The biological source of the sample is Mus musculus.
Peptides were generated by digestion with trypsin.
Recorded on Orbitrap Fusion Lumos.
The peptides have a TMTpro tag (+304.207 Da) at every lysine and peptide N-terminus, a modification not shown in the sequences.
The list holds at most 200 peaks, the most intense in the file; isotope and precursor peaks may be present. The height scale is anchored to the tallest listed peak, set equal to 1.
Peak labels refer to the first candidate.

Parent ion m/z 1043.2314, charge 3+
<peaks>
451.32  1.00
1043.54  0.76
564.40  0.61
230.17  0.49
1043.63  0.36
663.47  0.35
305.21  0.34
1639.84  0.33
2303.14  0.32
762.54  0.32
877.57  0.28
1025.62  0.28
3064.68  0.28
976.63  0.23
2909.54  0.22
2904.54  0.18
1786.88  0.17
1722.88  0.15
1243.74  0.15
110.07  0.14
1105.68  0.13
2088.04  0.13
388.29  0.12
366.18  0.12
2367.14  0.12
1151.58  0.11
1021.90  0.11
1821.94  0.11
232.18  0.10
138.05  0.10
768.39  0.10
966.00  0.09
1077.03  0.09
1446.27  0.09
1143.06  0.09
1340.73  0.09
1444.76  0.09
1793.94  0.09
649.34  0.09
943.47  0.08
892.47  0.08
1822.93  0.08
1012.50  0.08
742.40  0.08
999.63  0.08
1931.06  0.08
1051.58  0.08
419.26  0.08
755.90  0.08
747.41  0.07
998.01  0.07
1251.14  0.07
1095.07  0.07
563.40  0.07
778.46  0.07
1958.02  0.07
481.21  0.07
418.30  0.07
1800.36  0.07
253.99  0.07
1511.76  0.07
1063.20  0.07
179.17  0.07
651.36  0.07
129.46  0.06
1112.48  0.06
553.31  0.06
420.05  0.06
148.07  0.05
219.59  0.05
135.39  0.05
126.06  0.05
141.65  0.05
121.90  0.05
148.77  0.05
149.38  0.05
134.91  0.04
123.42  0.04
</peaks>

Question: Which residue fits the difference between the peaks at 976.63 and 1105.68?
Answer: The residue matching the gap of 129.05 is glutamate (E), residue mass 129.04.

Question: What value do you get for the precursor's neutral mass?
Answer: 3126.672 Da, calculated as (m/z − 1.00728) × 3.

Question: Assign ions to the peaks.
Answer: 110.07 [H immonium] | 305.21 [cleaved tag] | 366.18 [int(VHE)] | 419.26 [b1+] | 451.32 [y1+] | 481.21 [int(HEVD)] | 564.40 [y2+] | 649.34 [b3+] | 663.47 [y3+] | 755.90 [b8++] | 762.54 [y4+] | 877.57 [y5+] | 943.47 [b11++] | 976.63 [y6+] | 1021.90 [p-CH4SO+++] | 1105.68 [y7+] | 1639.84 [b9+] | 1722.88 [b10-CH4SO+] | 1786.88 [b10+] | 1821.94 [b11-CH4SO+] | 1822.93 [b11-CH4SO+ 13C] | 2088.04 [b13-CH4SO+]

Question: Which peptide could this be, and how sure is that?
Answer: NTEKEEGNEM(+15.99)VHEVDVVIK
Estimated confidence: very strong, 99%
Lower-ranked matches: none in contention

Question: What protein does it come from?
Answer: Coagulation factor X (F10, O88947), residues 289 to 307.

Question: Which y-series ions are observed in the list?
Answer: y1, y2, y3, y4, y5, y6 and y7.

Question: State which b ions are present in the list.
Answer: b1, b3, b8, b9, b10 and b11.